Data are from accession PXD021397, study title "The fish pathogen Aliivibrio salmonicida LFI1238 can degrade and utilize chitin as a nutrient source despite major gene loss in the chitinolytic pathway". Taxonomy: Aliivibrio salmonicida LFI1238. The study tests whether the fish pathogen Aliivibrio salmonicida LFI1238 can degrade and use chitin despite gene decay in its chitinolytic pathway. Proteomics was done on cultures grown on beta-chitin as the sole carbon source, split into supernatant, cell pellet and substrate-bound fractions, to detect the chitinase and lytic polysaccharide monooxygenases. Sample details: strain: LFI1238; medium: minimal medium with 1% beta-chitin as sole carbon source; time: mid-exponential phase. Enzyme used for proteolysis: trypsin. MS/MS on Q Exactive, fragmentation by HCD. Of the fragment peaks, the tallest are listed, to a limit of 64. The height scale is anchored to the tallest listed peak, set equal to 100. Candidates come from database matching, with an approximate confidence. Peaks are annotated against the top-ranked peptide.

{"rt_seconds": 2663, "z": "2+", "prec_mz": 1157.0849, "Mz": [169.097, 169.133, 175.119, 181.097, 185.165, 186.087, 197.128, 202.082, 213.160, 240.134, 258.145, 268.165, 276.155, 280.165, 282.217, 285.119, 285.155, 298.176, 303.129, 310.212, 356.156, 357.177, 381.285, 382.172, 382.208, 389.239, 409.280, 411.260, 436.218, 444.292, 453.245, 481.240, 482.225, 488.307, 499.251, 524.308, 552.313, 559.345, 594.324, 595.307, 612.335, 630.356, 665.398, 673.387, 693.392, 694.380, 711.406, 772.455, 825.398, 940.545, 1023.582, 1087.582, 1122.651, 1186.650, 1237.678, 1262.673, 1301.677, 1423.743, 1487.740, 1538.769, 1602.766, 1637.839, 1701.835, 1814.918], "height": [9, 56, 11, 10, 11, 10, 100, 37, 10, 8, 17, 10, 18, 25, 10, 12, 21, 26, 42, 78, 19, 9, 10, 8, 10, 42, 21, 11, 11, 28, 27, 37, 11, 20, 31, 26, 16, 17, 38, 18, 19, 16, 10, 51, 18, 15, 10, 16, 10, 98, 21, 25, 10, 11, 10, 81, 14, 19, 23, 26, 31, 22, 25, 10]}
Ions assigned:
276.155: y2 +EK
389.239: y3 +L
488.307: y4 +V
559.345: y5 +A
673.387: y6 +N
772.455: y7 +V
940.545: y9 +PA
1087.582: y10 +M(+15.99)
1186.650: y11 +V
1301.677: y12 +D
1487.740: y14 +GE
1602.766: y15 +D
1701.835: y16 +V
1814.918: y17 +I
202.082: b2 +SN
303.129: b3 +T
499.251: b5 +PV
612.335: b6 +I
711.406: b7 +V
258.145: y2-H2O
1023.582: y10-CH4SO
1122.651: y11-CH4SO
1237.678: y12-CH4SO
1423.743: y14-CH4SO
1538.769: y15-CH4SO
1637.839: y16-CH4SO
285.119: b3-H2O
382.172: b4-H2O
481.240: b5-H2O
482.225: b5-NH3
594.324: b6-H2O
595.307: b6-NH3
693.392: b7-H2O
694.380: b7-NH3
169.097: internal-PA
169.133: internal-PV-CO
185.165: internal-VI-CO
186.087: internal-NA
197.128: internal-PV
213.160: internal-VI
268.165: internal-PAV
280.165: internal-TPV-H2O
285.155: internal-AVN
298.176: internal-TPV
310.212: internal-PVI
382.208: internal-PAVN
409.280: internal-PVIV
411.260: internal-TPVI
453.245: internal-PAVNA
524.308: internal-PVIVD
552.313: internal-PAVNAV
Best candidate: SNTPVIVDGEDVM(+15.99)PAVNAVLEK, probability 0.99
Calculated monoisotopic mass: 2312.1570 Da
Precursor error: -0.7 ppm
Share of listed intensity explained: 85%
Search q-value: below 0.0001
Protein match: Glucose-6-phosphate isomerase (pgi, B6ELK8)
Position in protein: 106-127
Taxon: Aliivibrio salmonicida
Stretches of unproven order: S1-N2, P4-V5, G9-E10, P14-A15, E21-K22